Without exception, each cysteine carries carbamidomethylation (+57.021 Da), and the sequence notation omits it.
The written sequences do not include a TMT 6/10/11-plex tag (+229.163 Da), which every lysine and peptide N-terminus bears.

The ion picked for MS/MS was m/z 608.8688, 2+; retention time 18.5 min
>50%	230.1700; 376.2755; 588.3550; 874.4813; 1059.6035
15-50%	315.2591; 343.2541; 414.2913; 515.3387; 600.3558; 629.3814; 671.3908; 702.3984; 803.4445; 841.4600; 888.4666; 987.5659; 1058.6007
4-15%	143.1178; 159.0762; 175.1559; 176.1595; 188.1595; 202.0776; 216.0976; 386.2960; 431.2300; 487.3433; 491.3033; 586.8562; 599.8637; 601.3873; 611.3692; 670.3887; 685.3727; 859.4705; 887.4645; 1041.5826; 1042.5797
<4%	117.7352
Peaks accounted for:
376.2755  y1
491.3033  y2
588.3550  y3
702.3984  y4
803.4445  y5
874.4813  y6
343.2541  b1
414.2913  b2
515.3387  b3
629.3814  b4
841.4600  b6
685.3727  y4-NH3
611.3692  b4-H2O
315.2591  a1
386.2960  a2
487.3433  a3
601.3873  a4
599.8637  precursor-H2O++
600.3558  precursor-NH3++
216.0976  internal-TN
230.1700  intact tag
Likeliest peptide: IATNPDK, high
Share of listed intensity explained: 70% | Measured neutral mass: 1215.723 Da

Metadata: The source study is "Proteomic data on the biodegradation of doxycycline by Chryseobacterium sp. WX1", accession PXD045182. Taxonomy: Chryseobacterium sp. P567. Sample details: strain: WX1; material: cells; time: 24 h; medium: doxycycline degradation medium. Cleavage enzyme: trypsin. Fragmentation by HCD; spectra measured on Orbitrap Exploris 480.